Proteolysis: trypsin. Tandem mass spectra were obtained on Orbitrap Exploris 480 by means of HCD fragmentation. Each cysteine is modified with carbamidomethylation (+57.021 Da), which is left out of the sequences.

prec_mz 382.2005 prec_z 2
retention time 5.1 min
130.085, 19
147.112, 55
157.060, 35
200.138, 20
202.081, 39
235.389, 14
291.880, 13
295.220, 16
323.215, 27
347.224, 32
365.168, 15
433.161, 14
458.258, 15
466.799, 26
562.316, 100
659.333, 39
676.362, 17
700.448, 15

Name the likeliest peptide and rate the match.
SNSTLNK
P(correct): 85%
Close rivals: another sequence or form (15%)

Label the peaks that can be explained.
{"y1": 147.11, "y5": 562.32, "y6": 676.36, "b2": 202.08, "y1-NH3": 130.09, "y4-NH3": 458.26, "y6-NH3": 659.33}

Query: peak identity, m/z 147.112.
m/z 147.112 corresponds to y1, i.e. the last residue (K), charge 1+.

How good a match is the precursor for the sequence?
That is an error of -1.0 ppm, since the calculated m/z is 382.2009.

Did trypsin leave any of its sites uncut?
No.